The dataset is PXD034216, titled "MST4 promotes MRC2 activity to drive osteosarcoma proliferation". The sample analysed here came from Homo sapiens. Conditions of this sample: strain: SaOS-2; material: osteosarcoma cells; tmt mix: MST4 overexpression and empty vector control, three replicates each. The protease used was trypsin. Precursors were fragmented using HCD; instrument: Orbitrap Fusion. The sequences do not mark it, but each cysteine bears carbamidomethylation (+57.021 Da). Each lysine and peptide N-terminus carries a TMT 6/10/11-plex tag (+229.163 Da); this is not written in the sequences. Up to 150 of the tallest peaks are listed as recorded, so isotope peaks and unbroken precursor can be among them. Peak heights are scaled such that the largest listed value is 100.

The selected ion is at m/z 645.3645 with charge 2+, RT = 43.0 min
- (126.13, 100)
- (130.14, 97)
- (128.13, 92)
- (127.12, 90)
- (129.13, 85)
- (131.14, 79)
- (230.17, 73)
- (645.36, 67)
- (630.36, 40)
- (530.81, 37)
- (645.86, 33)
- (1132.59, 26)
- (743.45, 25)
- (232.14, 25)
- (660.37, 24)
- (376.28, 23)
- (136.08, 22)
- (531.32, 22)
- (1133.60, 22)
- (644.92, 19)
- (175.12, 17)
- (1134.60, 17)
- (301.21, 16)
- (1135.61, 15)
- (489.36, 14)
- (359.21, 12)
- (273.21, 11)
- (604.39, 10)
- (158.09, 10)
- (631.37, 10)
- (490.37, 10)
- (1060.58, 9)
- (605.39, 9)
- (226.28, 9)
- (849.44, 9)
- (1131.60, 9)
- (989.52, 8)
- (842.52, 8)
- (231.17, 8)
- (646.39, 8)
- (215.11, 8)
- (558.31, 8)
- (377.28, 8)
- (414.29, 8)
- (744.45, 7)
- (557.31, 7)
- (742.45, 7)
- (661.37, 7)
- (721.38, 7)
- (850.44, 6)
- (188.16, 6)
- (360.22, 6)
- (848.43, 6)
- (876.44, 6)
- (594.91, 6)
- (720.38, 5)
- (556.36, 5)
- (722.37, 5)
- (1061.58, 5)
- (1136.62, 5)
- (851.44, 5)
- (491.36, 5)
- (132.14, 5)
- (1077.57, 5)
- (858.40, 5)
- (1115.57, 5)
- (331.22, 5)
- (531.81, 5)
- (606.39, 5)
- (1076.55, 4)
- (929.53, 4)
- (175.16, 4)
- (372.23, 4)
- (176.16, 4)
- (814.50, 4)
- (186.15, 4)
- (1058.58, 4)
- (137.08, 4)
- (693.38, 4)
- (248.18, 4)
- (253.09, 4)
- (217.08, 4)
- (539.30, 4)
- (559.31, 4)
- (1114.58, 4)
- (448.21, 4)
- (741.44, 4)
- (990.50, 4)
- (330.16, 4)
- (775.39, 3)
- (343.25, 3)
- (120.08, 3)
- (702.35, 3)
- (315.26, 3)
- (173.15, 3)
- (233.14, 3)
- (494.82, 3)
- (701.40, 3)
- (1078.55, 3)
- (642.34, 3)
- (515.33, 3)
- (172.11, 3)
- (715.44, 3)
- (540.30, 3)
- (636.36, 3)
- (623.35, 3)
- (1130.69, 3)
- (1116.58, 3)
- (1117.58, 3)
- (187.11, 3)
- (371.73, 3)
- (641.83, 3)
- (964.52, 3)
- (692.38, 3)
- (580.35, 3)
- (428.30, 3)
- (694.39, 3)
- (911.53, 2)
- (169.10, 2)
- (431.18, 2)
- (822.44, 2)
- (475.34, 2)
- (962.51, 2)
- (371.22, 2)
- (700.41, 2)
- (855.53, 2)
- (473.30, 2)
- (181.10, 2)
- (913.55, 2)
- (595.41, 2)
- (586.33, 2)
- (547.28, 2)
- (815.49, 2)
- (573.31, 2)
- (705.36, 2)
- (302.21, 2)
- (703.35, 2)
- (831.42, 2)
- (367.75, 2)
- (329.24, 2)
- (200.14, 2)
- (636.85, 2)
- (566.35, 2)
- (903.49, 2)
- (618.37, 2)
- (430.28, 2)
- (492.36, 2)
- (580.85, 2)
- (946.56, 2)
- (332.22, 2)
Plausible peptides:
* ALTDLVSEGR: 99%
Modifications: only the fixed ones
Monoisotopic mass: 1288.7190 Da
Precursor error: -3.5 ppm
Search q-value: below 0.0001
Species: Homo sapiens
Stretches of unproven order: none
Fragment ions: 175.12: y1, 232.14: y2, 448.21: y4, 547.28: y5, 660.37: y6, 775.39: y7, 876.44: y8, 989.52: y9, 301.21: b1, 414.29: b2, 515.33: b3, 630.36: b4, 743.45: b5, 842.52: b6, 929.53: b7, 1058.58: b8, 158.09: y1-NH3, 215.11: y2-NH3, 431.18: y4-NH3, 911.53: b7-H2O, 273.21: a1, 636.36: precursor-H2O++, 636.85: precursor-NH3++, 645.36: precursor++, 330.16: internal LTD, 230.17: cleaved tag, 126.13: tag reporter, 127.12: tag reporter, 128.13: tag reporter, 129.13: tag reporter, 130.14: tag reporter, 131.14: tag reporter, 132.14: tag reporter M+1, 231.17: cleaved tag M+1, 233.14: y2 M+1, 302.21: b1 M+1, 631.37: b4 M+1, 645.86: precursor++ M+1, 661.37: y6 M+1, 744.45: b5 M+1